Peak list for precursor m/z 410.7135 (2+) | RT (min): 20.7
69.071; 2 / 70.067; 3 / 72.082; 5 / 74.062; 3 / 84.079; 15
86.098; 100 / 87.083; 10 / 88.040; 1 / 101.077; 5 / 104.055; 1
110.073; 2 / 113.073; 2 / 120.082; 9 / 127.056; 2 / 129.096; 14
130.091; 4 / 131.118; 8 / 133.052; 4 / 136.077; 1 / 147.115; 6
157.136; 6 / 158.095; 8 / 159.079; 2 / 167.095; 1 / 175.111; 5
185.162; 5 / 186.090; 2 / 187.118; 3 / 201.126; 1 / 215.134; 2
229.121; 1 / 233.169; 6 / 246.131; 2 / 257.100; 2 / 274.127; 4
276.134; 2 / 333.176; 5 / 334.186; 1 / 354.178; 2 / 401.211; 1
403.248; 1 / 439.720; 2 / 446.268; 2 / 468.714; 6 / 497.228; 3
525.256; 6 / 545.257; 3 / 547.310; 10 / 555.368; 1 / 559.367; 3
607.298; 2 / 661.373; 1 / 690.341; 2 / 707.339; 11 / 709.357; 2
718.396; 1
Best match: IC[+57.0215]TLGEK (high, 98%)
Formula: C34H61N9O12S
Theoretical neutral mass: 819.4160 Da
Bonds covered: 5 of 6
Source protein: DNA gyrase subunit B (gyrB, P0AES7)
Protein positions: 690-696
Protein's organism: Escherichia coli
Order taken from the database: G5-E6
Ions assigned: 74.062 (imm. T), 86.098 (imm. L/I), 147.115 (y1), 246.131 (a2), 274.127 (b2), 333.176 (y3), 354.178 (y6²⁺), 401.211 (internal TLGE), 446.268 (y4), 547.310 (y5), 707.339 (y6)

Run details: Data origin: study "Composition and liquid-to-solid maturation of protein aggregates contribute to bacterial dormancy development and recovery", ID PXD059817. Sample species: Escherichia coli. The peptides result from digestion with trypsin. The instrument was Q Exactive HF.